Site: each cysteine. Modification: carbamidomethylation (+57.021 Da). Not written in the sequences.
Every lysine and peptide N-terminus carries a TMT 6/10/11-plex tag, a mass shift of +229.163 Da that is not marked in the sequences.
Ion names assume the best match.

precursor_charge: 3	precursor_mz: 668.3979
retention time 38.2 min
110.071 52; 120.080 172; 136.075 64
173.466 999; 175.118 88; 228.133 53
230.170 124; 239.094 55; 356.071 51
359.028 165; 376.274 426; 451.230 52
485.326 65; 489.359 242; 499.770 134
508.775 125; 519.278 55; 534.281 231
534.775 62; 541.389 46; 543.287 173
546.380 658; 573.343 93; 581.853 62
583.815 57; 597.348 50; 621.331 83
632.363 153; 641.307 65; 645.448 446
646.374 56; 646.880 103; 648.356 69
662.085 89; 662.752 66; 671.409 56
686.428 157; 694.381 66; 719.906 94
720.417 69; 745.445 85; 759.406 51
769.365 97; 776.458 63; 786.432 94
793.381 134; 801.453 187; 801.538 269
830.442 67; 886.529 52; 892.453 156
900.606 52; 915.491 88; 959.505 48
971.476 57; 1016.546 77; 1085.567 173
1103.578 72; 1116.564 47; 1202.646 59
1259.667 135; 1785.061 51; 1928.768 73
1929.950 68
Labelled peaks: {"y1": 376.27, "y2": 489.36, "y3": 546.38, "y4": 645.45, "y6": 801.54, "y7": 900.61, "b3": 573.34, "b4": 686.43, "b5": 801.45, "b6": 915.49, "b7": 1016.55, "b8": 1103.58, "b9": 1202.65, "b10": 1259.67, "b8-H2O": 1085.57, "tag ion": 230.17}
Ranking: {"ELTIDNTSVGVVGIK": "99%"}
PTMs: only the fixed ones; Elemental formula: C83[13C]8H157N19[15N]2O28; Matched intensity: 40%; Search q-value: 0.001; Protein: Proteasome subunit alpha type (CTHT_0028210, G0S7I0); Precursor neutral mass: 2002.172 Da; Order taken from the database: E1-T3

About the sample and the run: Species sampled: Thermochaetoides thermophila. Experimental condition: strain: CGMCC 3.17990; material: mycelium; medium: CCM medium; time: 3 days growth; temperature: 30, 50 and 55 °C mixed in one TMT set; fraction: 5. The proteins were cleaved with trypsin. How were the spectra acquired? On Q Exactive Plus, using HCD.